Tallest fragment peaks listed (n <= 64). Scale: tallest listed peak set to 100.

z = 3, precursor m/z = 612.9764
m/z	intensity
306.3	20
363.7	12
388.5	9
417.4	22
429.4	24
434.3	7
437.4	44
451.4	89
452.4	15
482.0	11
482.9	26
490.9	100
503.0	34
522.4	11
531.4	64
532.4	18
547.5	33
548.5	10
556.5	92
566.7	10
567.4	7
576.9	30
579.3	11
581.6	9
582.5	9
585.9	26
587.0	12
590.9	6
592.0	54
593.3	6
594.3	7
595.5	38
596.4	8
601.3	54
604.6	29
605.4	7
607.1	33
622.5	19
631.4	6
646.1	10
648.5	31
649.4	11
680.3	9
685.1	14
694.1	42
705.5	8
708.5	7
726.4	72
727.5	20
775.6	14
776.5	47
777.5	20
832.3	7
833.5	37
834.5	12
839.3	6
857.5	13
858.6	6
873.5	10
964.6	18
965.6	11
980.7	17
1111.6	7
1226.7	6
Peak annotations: 451.4 is y1 +K[+304.2071]; 306.3 is y2^2 +C[+57.0215]; 726.4 is y3 +D; 363.7 is y3^2; 857.5 is y4 +M; 429.4 is y4^2; 503.0 is y5^2 +M[+15.9949]; 531.4 is y6^2 +G; 595.5 is y8^2 +GA; 646.1 is y9^2 +T; 434.3 is b1 +[+304.2071]-E; 547.5 is b2 +L; 648.5 is b3 +T; 705.5 is b4 +G; 776.5 is b5 +A; 833.5 is b6 +G; 417.4 is b6^2; 980.7 is b7 +M[+15.9949]; 490.9 is b7^2; 1111.6 is b8 +M; 556.5 is b8^2; 1226.7 is b9 +D; 694.1 is b10^2 +C[+57.0215]; 594.3 is y2-NH3; 708.5 is y3-H2O; 522.4 is y6-H2O^2; 631.4 is b3-NH3; 482.0 is b7-H2O^2; 685.1 is b10-H2O^2; 607.1 is precursor-H2O^3; 452.4 is y1 isotope; 548.5 is b2 isotope; 649.4 is b3 isotope; 727.5 is y3 isotope; 777.5 is b5 isotope; 834.5 is b6 isotope; 858.6 is y4 isotope
Best candidate: [+304.2071]-ELTGAGM[+15.9949]MDC[+57.0215]K[+304.2071]
Estimated probability: 0.85
Not ruled out: [+304.2071]-ELTGAGMM[+15.9949]DC[+57.0215]K[+304.2071] (0.10)
Too few site-determining ions to place the modification firmly.
Mods: a TMTpro tag on the N-terminus, oxidation on M7, carbamidomethylation on C10 and a TMTpro tag on K11
Elemental formula: C63[13C]14H131N15[15N]4O25S3
Share of listed intensity explained: 68%
Bonds covered: 10 of 10
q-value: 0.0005
Protein match: Elongation factor Ts (tsf, A0A5P2AMX8)
Residues: 14-24
Taxon: Streptomyces venezuelae
Order not fixed by the main ion series: none

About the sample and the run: The biological source of the sample is Streptomyces venezuelae. Sample details: strain: NRRL B-65442; material: mycelium from agar colonies; time: 5 days; mixed channels: wild type and mtrA deletion, each on MYM agar and R2YE agar; genome: NZ_CP018074.1. Enzyme used for proteolysis: trypsin. Fragmentation was carried out by CID, with Orbitrap Eclipse as the instrument. Fragments were measured at unit resolution, so match them within 0.5 m/z.